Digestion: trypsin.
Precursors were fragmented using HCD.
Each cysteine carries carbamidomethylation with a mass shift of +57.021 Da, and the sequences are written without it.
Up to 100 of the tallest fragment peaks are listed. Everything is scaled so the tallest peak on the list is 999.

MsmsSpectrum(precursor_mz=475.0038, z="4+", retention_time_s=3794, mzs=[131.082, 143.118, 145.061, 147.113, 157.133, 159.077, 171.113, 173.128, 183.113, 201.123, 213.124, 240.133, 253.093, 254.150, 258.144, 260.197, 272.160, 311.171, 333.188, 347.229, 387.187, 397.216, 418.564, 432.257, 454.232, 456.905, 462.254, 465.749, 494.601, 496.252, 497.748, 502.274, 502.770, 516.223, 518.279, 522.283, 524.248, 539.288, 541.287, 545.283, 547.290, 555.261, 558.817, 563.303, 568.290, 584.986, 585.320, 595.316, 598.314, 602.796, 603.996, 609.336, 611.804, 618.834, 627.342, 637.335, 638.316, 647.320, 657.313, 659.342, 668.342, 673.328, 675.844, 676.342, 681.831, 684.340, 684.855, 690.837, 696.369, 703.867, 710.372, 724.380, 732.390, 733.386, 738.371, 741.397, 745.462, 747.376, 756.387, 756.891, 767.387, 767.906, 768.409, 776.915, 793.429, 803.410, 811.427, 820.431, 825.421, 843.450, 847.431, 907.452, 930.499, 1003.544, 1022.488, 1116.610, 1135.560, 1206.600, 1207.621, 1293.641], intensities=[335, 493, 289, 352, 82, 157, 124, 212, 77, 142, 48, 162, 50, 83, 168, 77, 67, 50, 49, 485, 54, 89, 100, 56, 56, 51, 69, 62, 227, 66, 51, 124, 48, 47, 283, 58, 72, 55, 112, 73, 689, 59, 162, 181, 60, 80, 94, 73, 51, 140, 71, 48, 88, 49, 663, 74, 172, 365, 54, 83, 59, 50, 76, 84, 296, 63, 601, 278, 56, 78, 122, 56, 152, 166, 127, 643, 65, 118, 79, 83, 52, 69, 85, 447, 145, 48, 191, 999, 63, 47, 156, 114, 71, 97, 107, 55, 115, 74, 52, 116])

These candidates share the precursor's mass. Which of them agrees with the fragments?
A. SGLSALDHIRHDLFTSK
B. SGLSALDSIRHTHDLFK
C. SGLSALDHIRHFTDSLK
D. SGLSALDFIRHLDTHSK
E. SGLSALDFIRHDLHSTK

The peptide is SGLSALDHIRHFTDSLK (C).

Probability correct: 0.99
Peaks accounted for:
131.082  int. SA-CO
143.118  int. GL-CO
145.061  b2
147.113  y1
159.077  int. SA
171.113  int. GL
173.128  int. LS-CO
183.113  int. LS-H2O
201.123  int. LS
240.133  b3-H2O
253.093  int. DH
254.150  int. LSA-H2O
258.144  b3
260.197  y2
272.160  int. LSA
347.229  y3
387.187  int. SALD
418.564  y10+++
456.905  y11+++
462.254  y4
494.601  y12+++
502.274  y8++
518.279  y13+++
547.290  y14+++
558.817  y9++
563.303  y5
584.986  y15+++
585.320  y15+++ iso1
603.996  y16+++
618.834  y10-NH3++
627.342  y10++
659.342  b12-NH3++
675.844  y11-H2O++
676.342  y11-NH3++
684.855  y11++
710.372  y6
732.390  y12-H2O++
741.397  y12++
767.906  y13-H2O++
768.409  y13-NH3++
776.915  y13++
811.427  y14-H2O++
820.431  y14++
847.431  y7
1116.610  y9